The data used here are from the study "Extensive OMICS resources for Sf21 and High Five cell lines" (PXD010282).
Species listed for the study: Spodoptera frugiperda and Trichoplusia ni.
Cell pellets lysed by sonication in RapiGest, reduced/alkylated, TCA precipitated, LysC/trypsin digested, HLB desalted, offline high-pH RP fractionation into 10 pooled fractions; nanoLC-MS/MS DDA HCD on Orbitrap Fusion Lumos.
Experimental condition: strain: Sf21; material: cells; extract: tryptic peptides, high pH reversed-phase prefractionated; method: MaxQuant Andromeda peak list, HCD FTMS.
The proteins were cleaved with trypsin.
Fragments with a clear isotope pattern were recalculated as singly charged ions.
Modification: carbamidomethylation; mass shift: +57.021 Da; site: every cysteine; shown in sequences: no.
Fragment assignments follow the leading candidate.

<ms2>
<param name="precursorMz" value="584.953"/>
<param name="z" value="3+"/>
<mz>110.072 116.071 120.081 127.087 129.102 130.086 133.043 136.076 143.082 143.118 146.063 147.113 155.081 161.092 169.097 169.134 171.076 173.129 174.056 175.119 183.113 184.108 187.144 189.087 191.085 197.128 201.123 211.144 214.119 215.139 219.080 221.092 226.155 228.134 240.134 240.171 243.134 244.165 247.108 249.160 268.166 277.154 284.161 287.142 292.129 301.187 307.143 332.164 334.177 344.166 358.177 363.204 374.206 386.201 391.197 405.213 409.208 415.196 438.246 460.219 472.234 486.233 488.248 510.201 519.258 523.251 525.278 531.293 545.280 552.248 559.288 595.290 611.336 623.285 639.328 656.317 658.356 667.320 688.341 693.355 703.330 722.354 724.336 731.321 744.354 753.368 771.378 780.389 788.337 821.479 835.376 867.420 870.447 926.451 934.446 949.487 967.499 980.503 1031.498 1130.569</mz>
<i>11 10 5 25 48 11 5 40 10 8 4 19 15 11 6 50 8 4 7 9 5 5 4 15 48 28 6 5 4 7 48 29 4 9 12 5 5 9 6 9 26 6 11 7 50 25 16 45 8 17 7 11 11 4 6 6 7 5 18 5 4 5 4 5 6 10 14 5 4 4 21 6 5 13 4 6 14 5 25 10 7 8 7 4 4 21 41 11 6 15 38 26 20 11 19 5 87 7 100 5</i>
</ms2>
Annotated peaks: 147.113 = y(1) +K, 244.165 = y(2) +P, 301.187 = y(3) +G, 438.246 = y(4) +H, 525.278 = y(5) +S, 688.341 = y(6) +Y, 835.376 = y(7) +M[+15.9949], 934.446 = y(8) +V, 1031.498 = y(9) +P, 1130.569 = y(10) +V, 219.080 = b(2) +M[+15.9949]A, 332.164 = b(3) +L, 552.248 = b(5) +YG, 623.285 = b(6) +A, 722.354 = b(7) +V, 129.102 = y(1)-H2O, 130.086 = y(1)-NH3, 226.155 = y(2)-H2O, 284.161 = y(3)-NH3, 771.378 = y(7)-CH4SO, 870.447 = y(8)-CH4SO, 967.499 = y(9)-CH4SO, 155.081 = b(2)-CH4SO, 268.166 = b(3)-CH4SO, 488.248 = b(5)-CH4SO, 559.288 = b(6)-CH4SO, 658.356 = b(7)-CH4SO, 191.085 = a(2), 595.290 = a(6), 228.134 = internal-GAV, 292.129 = internal-YGA, 334.177 = internal-LYG, 344.166 = internal-PVM[+15.9949], 391.197 = internal-YGAV, 405.213 = internal-ALYG, 731.321 = internal-PVM[+15.9949]YSH, 110.072 = imm(H), 136.076 = imm(Y)
Best candidate: M[+15.9949]ALYGAVPVM[+15.9949]YSHGPK 0.99
Mods: oxidation on M1 and oxidation on M10
Molecular formula: C79H121N19O22S2
Matched intensity: 61%
Cleavages seen: 13 of 15
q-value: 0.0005